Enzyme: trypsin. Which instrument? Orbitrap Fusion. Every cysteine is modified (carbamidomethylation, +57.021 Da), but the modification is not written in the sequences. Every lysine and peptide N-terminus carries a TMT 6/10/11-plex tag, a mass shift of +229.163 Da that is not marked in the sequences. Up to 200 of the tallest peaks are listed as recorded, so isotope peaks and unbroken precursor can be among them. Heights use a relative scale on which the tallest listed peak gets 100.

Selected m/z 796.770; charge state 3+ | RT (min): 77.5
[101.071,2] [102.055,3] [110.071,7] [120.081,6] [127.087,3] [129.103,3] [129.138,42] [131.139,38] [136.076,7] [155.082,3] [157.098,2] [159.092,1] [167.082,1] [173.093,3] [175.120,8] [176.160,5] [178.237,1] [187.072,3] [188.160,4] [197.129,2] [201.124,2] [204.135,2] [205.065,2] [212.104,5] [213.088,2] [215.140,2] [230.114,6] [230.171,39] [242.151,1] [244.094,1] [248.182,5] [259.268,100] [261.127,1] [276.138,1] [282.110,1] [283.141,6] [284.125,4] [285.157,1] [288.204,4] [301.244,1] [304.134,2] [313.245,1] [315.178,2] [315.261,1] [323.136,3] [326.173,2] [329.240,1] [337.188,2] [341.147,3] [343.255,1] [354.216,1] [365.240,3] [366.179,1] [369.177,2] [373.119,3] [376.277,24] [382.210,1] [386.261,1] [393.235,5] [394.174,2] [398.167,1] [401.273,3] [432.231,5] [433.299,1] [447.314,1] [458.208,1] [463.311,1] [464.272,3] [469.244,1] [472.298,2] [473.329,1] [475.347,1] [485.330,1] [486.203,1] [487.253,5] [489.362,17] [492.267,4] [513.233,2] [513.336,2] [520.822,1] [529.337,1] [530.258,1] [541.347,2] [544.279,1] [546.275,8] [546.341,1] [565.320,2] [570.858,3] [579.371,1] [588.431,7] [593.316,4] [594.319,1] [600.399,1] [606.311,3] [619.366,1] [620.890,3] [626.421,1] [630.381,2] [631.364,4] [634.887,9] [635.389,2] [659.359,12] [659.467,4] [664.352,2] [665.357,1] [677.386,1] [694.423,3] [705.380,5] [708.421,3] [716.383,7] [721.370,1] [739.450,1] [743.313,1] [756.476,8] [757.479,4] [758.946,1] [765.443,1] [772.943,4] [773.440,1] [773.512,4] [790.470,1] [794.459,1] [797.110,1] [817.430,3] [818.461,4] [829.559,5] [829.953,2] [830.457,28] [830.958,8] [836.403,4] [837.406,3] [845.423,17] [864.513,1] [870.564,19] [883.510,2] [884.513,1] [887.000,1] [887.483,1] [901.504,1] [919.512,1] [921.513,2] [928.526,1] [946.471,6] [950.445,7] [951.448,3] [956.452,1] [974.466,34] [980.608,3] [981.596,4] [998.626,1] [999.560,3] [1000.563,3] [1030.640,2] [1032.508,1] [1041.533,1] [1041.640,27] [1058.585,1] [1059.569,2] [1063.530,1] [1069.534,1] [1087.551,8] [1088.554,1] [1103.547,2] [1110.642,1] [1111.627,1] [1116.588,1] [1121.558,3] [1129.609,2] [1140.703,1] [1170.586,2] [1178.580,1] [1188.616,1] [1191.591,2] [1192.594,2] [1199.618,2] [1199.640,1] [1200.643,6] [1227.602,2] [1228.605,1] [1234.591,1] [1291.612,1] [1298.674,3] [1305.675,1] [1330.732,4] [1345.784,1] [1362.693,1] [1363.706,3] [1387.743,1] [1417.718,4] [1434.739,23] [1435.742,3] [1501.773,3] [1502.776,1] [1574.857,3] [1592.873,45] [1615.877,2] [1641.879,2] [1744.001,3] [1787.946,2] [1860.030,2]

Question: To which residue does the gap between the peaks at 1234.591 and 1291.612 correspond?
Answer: Gap: 57.021 | Match: glycine (G) | Residue mass: 57.021

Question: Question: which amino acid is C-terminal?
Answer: Lysine (K).

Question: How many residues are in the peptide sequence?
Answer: 18 residues long.

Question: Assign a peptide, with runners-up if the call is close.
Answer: SDNIGEEIM[Oxidation]GVQPNAVLK (99%)

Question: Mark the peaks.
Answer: 129.138 reporter ion, 230.171 tag ion, 131.139 reporter ion, 974.466 b7, 376.277 y1, 870.564 y6, 845.423 b6, 489.362 y2, 659.359 b4, 1087.551 b8, 546.275 b3, 588.431 y3, 716.383 b5, 946.471 a7, 283.141 int PNA, 432.231 b2, 659.467 y4, 981.596 y7-17, 773.512 y5, 631.364 a4, 817.430 a6, 102.055 imm E, 101.071 imm Q, 1170.586 b9-64, 304.134 int M[Oxidation]GV, 1234.591 b9, 382.210 int GVQP, 956.452 b7-18, 1088.554 b8 13C, 1291.612 b10, 285.157 int NIG, 998.626 y7, 1069.534 b8-18

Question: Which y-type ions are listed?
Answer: y1, y2, y3, y4, y5, y6 and y7.